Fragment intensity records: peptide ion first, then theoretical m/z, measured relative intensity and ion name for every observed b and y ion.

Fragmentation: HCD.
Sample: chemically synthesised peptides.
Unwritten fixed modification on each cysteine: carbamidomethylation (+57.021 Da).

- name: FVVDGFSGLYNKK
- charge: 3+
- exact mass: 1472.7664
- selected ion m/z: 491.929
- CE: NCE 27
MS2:
'147.113','4' y1; '247.144','24' b2; '275.208','2' y2; '346.213','1' b3; '361.713','1' y6(2+); '389.251','4' y3
'405.229','4' y7(2+); '478.764','3' y8(2+); '507.274','23' y9(2+); '518.261','1' b5; '552.314','8' y4; '564.788','30' y10(2+)
'614.322','100' y11(2+); '663.856','16' y12(2+); '665.398','2' y5; '722.420','10' y6; '809.452','16' y7; '956.520','2' y8
'1013.541','6' y9; '1128.568','6' y10

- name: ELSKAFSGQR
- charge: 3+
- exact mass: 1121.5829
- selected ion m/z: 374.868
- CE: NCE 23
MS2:
'175.119','30' y1; '224.119','17' y4(2+); '229.634','8' b4(2+); '243.134','12' b2; '297.653','6' y5(2+); '303.178','7' y2
'360.199','59' y3; '397.219','10' y7(2+); '440.735','64' y8(2+); '447.231','100' y4; '497.277','12' y9(2+); '594.299','11' y5
'665.337','13' y6

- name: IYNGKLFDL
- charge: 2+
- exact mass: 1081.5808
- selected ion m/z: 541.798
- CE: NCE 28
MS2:
'132.102','9' y1; '247.129','12' y2; '277.155','30' b2; '391.198','3' b3; '394.197','2' y3; '403.724','1' y7(2+)
'448.219','1' b4; '476.250','3' b8(2+); '485.256','5' y8(2+); '507.281','1' y4; '576.314','7' b5; '635.376','5' y5
'689.398','4' b6; '692.398','22' y6; '806.441','100' y7; '836.466','7' b7; '951.493','12' b8; '969.504','47' y8

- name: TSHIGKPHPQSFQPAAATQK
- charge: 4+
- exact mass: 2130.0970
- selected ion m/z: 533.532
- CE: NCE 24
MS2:
'147.113','1' y1; '189.087','1' b2; '224.132','1' y4(2+); '259.650','2' y5(2+); '275.171','2' y2; '326.146','4' b3
'343.695','60' y7(2+); '376.219','6' y3; '390.872','2' b11(3+); '429.733','1' b8(2+); '439.230','4' b4; '439.895','4' b12(3+)
'447.256','16' y4; '470.909','1' y13(3+); '482.581','42' b13(3+); '496.251','1' b5; '514.932','5' b14(3+); '518.293','59' y5
'524.775','3' y10(2+); '538.611','3' b15(3+); '542.288','3' b10(2+); '562.290','1' b16(3+); '585.804','17' b11(2+); '589.330','12' y6
'624.346','1' b6; '659.339','52' b12(2+); '686.383','66' y7; '705.860','2' y13(2+); '723.368','100' b13(2+); '807.413','4' b15(2+)
'814.442','1' y8; '842.931','1' b16(2+); '858.458','1' b8

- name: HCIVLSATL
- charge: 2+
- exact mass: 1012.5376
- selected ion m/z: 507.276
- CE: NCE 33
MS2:
'132.102','100' y1; '233.150','37' y2; '255.628','10' b4(2+); '298.097','30' b2; '411.181','32' b3; '510.249','71' b4
'623.333','39' b5; '710.365','27' b6; '781.403','22' b7